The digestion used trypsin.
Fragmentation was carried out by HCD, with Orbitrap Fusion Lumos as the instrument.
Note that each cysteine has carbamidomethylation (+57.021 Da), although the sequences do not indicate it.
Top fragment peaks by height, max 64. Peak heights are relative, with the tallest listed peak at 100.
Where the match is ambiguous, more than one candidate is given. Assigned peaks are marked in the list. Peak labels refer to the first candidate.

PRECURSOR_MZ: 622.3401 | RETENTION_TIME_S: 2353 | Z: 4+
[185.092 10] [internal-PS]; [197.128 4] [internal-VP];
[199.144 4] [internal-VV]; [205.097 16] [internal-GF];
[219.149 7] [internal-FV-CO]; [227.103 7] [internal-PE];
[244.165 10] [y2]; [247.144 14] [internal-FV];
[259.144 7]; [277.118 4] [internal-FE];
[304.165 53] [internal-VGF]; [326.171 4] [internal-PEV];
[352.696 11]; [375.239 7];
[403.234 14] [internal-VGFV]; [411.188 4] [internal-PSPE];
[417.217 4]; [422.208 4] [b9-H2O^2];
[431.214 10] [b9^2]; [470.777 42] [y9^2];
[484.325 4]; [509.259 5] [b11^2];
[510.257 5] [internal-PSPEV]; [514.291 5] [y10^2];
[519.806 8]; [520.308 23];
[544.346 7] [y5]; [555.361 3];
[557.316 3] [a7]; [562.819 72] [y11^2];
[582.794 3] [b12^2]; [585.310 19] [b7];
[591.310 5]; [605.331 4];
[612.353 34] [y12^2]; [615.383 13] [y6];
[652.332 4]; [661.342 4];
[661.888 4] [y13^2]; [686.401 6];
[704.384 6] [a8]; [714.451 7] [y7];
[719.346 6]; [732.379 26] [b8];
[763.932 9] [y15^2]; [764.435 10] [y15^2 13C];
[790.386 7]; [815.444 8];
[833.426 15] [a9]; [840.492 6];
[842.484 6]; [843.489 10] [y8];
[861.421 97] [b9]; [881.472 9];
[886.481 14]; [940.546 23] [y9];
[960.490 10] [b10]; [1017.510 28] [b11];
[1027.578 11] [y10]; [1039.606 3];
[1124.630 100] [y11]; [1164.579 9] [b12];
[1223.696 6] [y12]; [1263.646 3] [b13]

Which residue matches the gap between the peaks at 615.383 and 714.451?
A gap of 99.068 fits valine (V), residue mass 99.068.

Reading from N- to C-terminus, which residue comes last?
K, lysine.

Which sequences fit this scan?
* AASRAGAFEVGFVVPSPEVAATKPK (prob. 0.99)

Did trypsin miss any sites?
The count is 1, after R4.

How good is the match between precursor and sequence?
The computed m/z is 622.3405; the error is therefore -0.6 ppm.

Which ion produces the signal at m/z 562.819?
What appears at m/z 562.819 is y11^2, namely the last 11 residues (PSPEVAATKPK), charge 2+.